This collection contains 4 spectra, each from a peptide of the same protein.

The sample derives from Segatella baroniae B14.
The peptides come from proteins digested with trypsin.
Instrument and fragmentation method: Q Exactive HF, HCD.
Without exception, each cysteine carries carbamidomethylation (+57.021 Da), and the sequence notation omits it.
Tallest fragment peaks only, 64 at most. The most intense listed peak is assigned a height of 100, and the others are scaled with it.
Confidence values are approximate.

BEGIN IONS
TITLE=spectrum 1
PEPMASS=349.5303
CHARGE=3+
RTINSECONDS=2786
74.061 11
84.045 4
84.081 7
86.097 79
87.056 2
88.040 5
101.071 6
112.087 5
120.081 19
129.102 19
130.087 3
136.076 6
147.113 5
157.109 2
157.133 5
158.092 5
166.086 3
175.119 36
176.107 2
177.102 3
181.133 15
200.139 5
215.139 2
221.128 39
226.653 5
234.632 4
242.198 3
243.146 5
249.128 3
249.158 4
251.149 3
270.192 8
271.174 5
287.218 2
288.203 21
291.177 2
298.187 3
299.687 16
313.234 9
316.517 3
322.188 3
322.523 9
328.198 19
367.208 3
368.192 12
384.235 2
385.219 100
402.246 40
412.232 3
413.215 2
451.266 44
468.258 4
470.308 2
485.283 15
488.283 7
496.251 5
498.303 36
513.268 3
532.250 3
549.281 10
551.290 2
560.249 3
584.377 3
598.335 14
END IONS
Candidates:
1) RLDIM(+15.99)NLR (confidence 0.99)
What each peak is:
mz,ion
385.219,b3
86.097,imm L/I
402.246,y3
498.303,b4
175.119,y1
288.203,y2
328.198,precursor-CH4SO+++
485.283,y4-CH4SO
368.192,b3-NH3
549.281,y4
270.192,b2
88.040,imm D
158.092,y1-NH3
271.174,y2-NH3
112.087,imm R-NH3
367.208,b3-H2O
242.198,a2
532.250,y4-NH3
384.235,y3-H2O
157.109,y1-H2O
470.308,a4
87.056,imm N

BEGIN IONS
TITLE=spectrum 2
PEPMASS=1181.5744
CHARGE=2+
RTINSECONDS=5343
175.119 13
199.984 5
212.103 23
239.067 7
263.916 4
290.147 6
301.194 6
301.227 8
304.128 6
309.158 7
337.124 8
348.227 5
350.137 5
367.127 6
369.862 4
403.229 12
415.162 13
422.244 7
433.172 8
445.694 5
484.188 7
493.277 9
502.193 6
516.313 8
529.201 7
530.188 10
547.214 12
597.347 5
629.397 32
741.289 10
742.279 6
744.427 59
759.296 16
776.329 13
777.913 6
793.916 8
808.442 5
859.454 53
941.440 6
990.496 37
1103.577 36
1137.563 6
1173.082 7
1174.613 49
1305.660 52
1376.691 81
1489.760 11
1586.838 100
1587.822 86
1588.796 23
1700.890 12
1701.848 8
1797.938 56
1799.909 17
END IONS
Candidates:
1) EGYTNPNPIAMALMDDILLDR (confidence 0.99)
What each peak is:
mz,ion
1586.838,y14
1376.691,y12
744.427,y6
1797.938,y16
859.454,y7
1305.660,y11
1174.613,y10
990.496,y8
1103.577,y9
629.397,y5
212.103,internal-NP
759.296,b7-NH3
175.119,y1
776.329,b7
403.229,y3
1700.890,y15
547.214,b5-H2O
1489.760,y13
493.277,internal-PNPIA
433.172,b4-H2O
793.916,y14++
516.313,y4
1173.082,precursor-NH3++
422.244,internal-PNPI
309.158,internal-PNP
290.147,y2
597.347,internal-PIAMAL
350.137,b3

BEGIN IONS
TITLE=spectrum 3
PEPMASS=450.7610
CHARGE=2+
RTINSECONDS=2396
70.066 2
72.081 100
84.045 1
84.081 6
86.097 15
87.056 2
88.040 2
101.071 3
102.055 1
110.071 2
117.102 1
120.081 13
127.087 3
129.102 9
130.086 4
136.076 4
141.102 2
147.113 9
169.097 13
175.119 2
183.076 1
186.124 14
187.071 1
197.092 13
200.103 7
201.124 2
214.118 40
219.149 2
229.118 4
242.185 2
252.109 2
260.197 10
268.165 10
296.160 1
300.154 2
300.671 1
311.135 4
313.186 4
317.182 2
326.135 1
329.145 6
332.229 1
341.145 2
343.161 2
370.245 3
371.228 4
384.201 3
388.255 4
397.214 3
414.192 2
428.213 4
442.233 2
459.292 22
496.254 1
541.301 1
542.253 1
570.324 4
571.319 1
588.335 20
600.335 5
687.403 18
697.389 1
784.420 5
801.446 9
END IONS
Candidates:
1) VNVEAQLK (confidence 0.99)
What each peak is:
mz,ion
72.081,imm V
214.118,b2
459.292,y4
588.335,y5
687.403,y6
86.097,imm L/I
186.124,a2
197.092,b2-NH3
260.197,y2
129.102,y1-H2O
801.446,y7
147.113,y1
200.103,internal-AQ
329.145,internal-EAQ
84.081,imm K-NH3
784.420,y7-NH3
130.086,y1-NH3
570.324,y5-H2O
229.118,internal-VE
311.135,internal-EAQ-H2O
388.255,y3
313.186,b3
428.213,internal-VEAQ
371.228,y3-NH3
101.071,imm Q
370.245,y3-H2O
343.161,internal-NVE
300.154,internal-VEA
442.233,b4
201.124,internal-VE-CO
87.056,imm N
242.185,y2-H2O
296.160,b3-NH3
84.045,imm E-H2O
102.055,imm E

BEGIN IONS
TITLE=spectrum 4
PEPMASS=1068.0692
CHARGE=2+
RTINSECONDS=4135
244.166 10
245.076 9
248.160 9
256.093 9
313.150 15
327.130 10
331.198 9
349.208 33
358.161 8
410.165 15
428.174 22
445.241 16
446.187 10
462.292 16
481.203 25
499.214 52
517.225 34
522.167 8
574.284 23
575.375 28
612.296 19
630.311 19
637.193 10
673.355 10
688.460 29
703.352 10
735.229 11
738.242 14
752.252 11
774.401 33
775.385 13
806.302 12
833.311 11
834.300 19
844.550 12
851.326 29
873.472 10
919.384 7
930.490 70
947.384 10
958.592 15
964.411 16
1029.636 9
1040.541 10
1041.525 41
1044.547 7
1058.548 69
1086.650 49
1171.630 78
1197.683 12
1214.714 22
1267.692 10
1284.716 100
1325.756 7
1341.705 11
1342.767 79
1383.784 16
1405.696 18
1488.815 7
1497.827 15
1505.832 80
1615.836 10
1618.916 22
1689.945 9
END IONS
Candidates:
1) DASATAIYGAQGANGVILITTK (confidence 0.99)
What each peak is:
mz,ion
1505.832,y15
1342.767,y14
499.214,b6-H2O
1086.650,y11
517.225,b6
349.208,y3
688.460,y6
575.375,y5
1214.714,y12
1618.916,y16
428.174,b5-H2O
630.311,b7
612.296,b7-H2O
462.292,y4
958.592,y9
844.550,y8
1197.683,y12-NH3
327.130,b4-H2O
446.187,b5
256.093,b3-H2O
1029.636,y10
1689.945,y17
331.198,y3-H2O
248.160,y2
1488.815,y15-NH3

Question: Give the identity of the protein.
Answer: TonB-dependent receptor, plug (PBR_0363, D8DY14).

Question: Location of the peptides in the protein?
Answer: DASATAIYGAQGANGVILITTK (236-257), RLDIMNLR (280-287), VNVEAQLK (372-379), EGYTNPNPIAMALMDDILLDR (432-452).

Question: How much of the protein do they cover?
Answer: 59/1084 residues (5%).